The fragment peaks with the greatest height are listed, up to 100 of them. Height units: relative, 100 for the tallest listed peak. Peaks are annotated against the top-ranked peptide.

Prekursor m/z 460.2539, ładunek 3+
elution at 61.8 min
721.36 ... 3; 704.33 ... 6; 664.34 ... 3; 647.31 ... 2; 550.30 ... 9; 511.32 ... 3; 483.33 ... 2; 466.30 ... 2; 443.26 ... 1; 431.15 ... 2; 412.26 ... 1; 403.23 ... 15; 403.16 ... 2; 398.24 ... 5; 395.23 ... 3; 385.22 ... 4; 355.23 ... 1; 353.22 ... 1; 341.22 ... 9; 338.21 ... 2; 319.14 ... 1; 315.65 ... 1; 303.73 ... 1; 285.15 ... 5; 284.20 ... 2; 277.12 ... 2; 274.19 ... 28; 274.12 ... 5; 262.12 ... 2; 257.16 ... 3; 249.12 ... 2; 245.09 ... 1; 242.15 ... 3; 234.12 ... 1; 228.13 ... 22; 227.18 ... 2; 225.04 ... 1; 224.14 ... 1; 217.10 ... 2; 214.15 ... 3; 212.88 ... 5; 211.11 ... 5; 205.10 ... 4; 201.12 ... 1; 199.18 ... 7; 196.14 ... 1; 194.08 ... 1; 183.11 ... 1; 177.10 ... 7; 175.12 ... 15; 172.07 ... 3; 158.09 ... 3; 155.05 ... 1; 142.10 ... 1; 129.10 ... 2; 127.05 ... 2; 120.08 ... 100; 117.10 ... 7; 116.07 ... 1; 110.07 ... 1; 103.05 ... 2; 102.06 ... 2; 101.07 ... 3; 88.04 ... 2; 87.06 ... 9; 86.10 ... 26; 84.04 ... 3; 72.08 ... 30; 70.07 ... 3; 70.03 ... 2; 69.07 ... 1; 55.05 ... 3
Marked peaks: 175.12 [y1], 274.19 [y2], 403.23 [y3], 550.30 [y4], 664.34 [y5], 721.36 [y6], 228.13 [b2], 341.22 [b3], 511.32 [b5], 158.09 [y1-NH3], 257.16 [y2-NH3], 385.22 [y3-H2O], 647.31 [y5-NH3], 704.33 [y6-NH3], 211.11 [b2-NH3], 483.33 [a5], 172.07 [int GN], 177.10 [int GF-CO], 199.18 [int LI-CO], 205.10 [int GF], 214.15 [int QL-CO], 227.18 [int LI], 234.12 [int NF-CO], 242.15 [int QL], 249.12 [int FE-CO], 262.12 [int NF], 277.12 [int FE], 284.20 [int LIG], 319.14 [int FGN], 355.23 [int QLI], 412.26 [int QLIG], 72.08 [immonium V], 84.04 [immonium E-H2O], 86.10 [immonium L/I], 87.06 [immonium N], 101.07 [immonium Q], 102.06 [immonium E], 120.08 [immonium F]
Hits:
1. VQLIGFGNFEVR	0.99
Calculated monoisotopic mass: 1377.7405 Da
Mass error: -0.4 ppm
Explained intensity: 82%
Bonds covered: 9 of 11
Protein match: DNA-binding protein HU (FTRO_0011000, A0A3F3H072)
Position in protein: 43-54
Protein's organism: Fructobacillus tropaeoli
Precursor neutral mass: 1377.740 Da
Stretches of unproven order: V1-Q2, I4-G5

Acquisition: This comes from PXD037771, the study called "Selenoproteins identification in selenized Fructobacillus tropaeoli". In terms of species, the sample is from Fructobacillus tropaeoli. Sample details: strain: CRL 2034; material: cell-free extract; medium: MRSf; time: 24 h growth; extract: size-exclusion chromatography selenium peak fraction, trypsin digest. Digestion: trypsin. Instrument used: Q Exactive HF. Fragmentation used: HCD.